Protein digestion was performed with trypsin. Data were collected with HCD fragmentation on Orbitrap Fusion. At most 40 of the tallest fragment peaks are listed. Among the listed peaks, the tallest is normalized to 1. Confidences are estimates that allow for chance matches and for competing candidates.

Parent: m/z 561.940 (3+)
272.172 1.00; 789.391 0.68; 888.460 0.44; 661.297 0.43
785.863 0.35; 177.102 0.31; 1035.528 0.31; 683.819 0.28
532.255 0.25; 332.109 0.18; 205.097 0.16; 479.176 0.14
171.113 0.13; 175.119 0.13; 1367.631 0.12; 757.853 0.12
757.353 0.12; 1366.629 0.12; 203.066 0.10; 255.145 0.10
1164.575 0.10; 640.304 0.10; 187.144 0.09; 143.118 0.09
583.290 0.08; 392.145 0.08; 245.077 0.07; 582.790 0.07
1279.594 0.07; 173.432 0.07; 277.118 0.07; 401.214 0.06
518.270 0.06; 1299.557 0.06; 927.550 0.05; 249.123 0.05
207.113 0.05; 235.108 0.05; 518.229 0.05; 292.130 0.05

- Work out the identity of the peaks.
  - y1+, 175.12
- y2+, 272.17
- y3+, 401.21
- y4+, 532.26
- y5+, 661.30
- y6+, 789.39
- y7+, 888.46
- y8+, 1035.53
- y8++, 518.27
- y9+, 1164.58
- y9++, 582.79
- y10+, 1279.59
- y10++, 640.30
- y11+, 1366.63
- y11++, 683.82
- y12++, 757.35
- y13++, 785.86
- b2+, 171.11
- y2-NH3+, 255.15
- a2+, 143.12
- int GF-CO, 177.10
- int SD, 203.07
- int GF, 205.10
- int FS-CO, 207.11
- int FS, 235.11
- int DE, 245.08
- int EF-CO, 249.12
- int EF, 277.12
- int GFS, 292.13
- int SDE, 332.11
- int DEF, 392.15
- int FSDE, 479.18
- int KEME, 518.23
- y9++ M+1, 583.29
- y12++ M+1, 757.85
- y11+ M+1, 1367.63

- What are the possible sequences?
  IGFSDEFVKEMEPR (confidence 0.99)

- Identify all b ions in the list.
  b2.

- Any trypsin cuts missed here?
  1; cleavage was missed after K9.

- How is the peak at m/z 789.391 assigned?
  Peak at m/z 789.391, assigned y6+: the last 6 residues (KEMEPR), charge 1+.

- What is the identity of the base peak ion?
  That's y2+ at m/z 272.172, in other words the last 2 residues (PR), charge 1+.